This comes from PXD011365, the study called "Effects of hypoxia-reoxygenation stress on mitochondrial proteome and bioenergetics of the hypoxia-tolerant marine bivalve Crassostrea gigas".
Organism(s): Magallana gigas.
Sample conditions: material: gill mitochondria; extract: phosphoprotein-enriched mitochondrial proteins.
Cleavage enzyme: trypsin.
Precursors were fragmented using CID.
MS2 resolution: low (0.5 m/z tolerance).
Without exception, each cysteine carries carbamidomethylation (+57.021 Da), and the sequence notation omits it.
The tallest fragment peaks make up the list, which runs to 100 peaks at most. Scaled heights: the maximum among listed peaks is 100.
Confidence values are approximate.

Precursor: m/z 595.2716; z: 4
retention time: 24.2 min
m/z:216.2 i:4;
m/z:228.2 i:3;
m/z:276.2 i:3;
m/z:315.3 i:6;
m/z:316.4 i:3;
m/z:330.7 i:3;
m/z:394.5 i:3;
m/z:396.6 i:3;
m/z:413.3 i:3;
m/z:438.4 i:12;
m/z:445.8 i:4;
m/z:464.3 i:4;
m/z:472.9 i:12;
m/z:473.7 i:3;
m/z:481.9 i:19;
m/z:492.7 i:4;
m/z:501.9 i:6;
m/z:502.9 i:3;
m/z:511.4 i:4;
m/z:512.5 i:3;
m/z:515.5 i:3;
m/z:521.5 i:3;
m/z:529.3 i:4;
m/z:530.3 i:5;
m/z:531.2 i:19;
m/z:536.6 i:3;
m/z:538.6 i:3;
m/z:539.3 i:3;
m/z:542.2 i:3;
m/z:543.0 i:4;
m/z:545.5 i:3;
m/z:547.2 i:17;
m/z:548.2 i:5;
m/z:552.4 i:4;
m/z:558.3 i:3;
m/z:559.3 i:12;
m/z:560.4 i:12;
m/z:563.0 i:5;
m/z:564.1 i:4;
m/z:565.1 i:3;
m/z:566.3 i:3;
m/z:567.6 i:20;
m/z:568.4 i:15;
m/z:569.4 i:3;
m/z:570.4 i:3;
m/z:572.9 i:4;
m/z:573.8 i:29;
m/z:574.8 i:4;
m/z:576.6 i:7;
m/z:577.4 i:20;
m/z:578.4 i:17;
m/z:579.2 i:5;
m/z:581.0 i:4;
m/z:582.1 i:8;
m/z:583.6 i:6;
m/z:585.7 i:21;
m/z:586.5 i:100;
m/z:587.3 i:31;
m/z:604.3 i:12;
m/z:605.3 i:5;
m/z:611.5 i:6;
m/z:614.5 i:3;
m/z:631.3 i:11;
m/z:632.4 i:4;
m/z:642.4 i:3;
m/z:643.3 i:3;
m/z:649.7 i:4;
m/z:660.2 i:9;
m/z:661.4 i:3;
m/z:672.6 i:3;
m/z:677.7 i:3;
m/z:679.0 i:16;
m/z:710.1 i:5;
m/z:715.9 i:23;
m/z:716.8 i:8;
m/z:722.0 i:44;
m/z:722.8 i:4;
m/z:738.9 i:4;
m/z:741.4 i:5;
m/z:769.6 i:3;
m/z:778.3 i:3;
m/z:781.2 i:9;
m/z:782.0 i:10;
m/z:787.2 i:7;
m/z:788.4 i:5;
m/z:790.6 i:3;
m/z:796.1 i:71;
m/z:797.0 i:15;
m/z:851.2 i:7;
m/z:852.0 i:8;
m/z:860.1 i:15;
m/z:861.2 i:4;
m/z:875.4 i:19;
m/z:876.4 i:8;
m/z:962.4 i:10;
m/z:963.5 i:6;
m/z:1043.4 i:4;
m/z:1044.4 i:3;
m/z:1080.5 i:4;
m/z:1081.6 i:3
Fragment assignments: 216.2: b2+, 531.2: y13+++ or y8++, 547.2: b5+, 548.2: b5+ M+1, 573.8: y14+++, 582.1: y9++, 631.3: y5-NH3+, 632.4: y5-NH3+ M+1, 660.2: b6+, 679.0: y17+++, 722.0: y18+++, 796.1: y13++, 860.1: y14++, 875.4: a8+
Proposed sequence: SQESDIQN(deam)GQQTEQREEDKK
Confidence: unlikely, 35%
Runners-up: SQESDIQNGQ(deam)QTEQREEDKK [unlikely, 10%]; SQESDIQNGQQ(deam)TEQREEDKK [unlikely, 10%]
Measured neutral mass: 2377.057 Da